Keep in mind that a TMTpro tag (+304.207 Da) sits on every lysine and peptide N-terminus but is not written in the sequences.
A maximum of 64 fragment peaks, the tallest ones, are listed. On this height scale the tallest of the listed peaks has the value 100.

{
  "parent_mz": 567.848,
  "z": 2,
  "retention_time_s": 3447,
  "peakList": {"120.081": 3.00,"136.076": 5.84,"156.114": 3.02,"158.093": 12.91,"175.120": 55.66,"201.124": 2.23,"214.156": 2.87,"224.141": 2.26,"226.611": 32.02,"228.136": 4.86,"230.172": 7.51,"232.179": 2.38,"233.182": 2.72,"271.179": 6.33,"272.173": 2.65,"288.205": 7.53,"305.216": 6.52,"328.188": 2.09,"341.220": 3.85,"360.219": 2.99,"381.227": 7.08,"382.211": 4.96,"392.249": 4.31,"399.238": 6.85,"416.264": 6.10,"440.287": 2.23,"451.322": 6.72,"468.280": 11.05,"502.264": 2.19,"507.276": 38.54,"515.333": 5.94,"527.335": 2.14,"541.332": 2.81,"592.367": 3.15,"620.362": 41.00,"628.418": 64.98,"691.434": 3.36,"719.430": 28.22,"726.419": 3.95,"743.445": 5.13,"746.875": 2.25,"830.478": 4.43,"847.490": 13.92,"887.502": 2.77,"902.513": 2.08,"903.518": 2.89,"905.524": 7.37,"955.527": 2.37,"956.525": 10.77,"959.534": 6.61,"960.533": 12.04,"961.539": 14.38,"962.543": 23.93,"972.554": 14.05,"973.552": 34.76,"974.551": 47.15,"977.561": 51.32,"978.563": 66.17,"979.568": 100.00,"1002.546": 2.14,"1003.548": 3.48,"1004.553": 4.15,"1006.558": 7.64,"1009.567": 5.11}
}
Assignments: {"175.120": "y1 +R", "288.205": "y2 +L", "416.264": "y3 +Q", "515.333": "y4 +V", "628.418": "y5 +I", "743.445": "y6 +D", "392.249": "b1 +S", "507.276": "b2 +D", "620.362": "b3 +I", "719.430": "b4 +V", "847.490": "b5 +Q", "158.093": "y1-NH3", "271.179": "y2-NH3", "399.238": "y3-NH3", "726.419": "y6-NH3", "592.367": "a3", "691.434": "a4", "328.188": "int DIV", "341.220": "int IVQ", "305.216": "tag ion"}
Suggested sequence: SDIVQLR (99%)
PTMs: only the fixed ones
Chemical formula: C43[13C]7H88N12[15N]2O15
Matched intensity: 37%
Species: Mus musculus
Stretches of unproven order: none

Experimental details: The sample was obtained from Mus musculus. Digest: trypsin. MS/MS on Orbitrap Exploris 480, fragmentation by HCD.